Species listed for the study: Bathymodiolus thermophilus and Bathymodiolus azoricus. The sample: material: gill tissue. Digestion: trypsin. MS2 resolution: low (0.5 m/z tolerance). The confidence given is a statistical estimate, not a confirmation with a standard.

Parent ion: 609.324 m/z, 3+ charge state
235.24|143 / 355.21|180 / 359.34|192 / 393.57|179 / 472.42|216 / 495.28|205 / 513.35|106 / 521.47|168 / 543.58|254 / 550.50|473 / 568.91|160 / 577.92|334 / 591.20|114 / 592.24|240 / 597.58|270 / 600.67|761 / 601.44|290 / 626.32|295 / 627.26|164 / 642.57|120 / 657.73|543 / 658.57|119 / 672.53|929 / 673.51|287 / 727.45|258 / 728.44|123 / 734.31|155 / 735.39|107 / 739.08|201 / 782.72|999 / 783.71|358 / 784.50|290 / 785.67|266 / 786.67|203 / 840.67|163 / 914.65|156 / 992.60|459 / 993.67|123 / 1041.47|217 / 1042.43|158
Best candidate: DFSYLTGQEIEAIVIK
Match confidence: 99%
Chemical formula: C84H132N18O27
Monoisotopic mass: 1824.9509 Da
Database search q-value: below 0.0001
Observed mass: 1824.950 Da
Peak annotations:
235.24|143 a2 / 355.21|180 none / 359.34|192 y3 / 393.57|179 y7^2+ / 472.42|216 y4 / 495.28|205 b4-H2O / 513.35|106 b4 / 521.47|168 b9^2+ / 543.58|254 y5 / 550.50|473 y10^2+ / 568.91|160 b10-H2O^2+ / 577.92|334 b10^2+ / 591.20|114 none / 592.24|240 none / 597.58|270 none / 600.67|761 y11^2+ / 601.44|290 none / 626.32|295 b5 / 627.26|164 none / 642.57|120 b11^2+ / 657.73|543 y12^2+ / 658.57|119 none / 672.53|929 y6 / 673.51|287 y6 13C / 727.45|258 b6 / 728.44|123 b6 13C / 734.31|155 b13^2+ / 735.39|107 none / 739.08|201 y13^2+ / 782.72|999 y14^2+ / 783.71|358 none / 784.50|290 none / 785.67|266 none / 786.67|203 none / 840.67|163 b15^2+ / 914.65|156 y8 / 992.60|459 none / 993.67|123 none / 1041.47|217 b9 / 1042.43|158 b9 13C